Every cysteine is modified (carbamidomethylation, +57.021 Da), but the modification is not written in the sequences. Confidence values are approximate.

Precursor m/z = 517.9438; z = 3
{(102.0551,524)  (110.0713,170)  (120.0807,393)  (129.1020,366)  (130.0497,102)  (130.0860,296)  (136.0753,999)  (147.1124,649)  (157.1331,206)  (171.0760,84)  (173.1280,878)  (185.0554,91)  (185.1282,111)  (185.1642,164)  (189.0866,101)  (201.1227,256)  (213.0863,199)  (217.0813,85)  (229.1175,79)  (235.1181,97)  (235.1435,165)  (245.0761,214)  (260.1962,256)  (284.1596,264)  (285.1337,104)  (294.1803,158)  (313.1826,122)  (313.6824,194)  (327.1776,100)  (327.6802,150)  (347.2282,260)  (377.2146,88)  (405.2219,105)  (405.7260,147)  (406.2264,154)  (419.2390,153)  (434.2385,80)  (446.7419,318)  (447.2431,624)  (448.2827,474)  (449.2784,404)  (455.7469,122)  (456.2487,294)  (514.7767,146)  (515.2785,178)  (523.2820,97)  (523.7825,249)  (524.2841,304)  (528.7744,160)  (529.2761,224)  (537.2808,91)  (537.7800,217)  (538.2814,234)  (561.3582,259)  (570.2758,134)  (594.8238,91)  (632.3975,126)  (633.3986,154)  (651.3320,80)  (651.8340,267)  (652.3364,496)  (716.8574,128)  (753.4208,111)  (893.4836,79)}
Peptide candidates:
  SIVIPDVETAGHWK [low]
Measured neutral mass: 1550.810 Da
Peak identities:
* 173.1280 = a2
* 147.1124 = y1
* 102.0551 = Imm-E
* 129.1020 = y1-H2O
* 130.0860 = y1-NH3
* 201.1227 = b2
* 110.0713 = Imm-H
* 570.2758 = y10^2

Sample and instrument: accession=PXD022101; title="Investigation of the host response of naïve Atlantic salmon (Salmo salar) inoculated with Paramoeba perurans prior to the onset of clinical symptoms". Organism: Salmo salar. The sample: material: blood serum. Enzymatic digestion was performed using trypsin. Fragmentation: HCD; instrument: Q Exactive.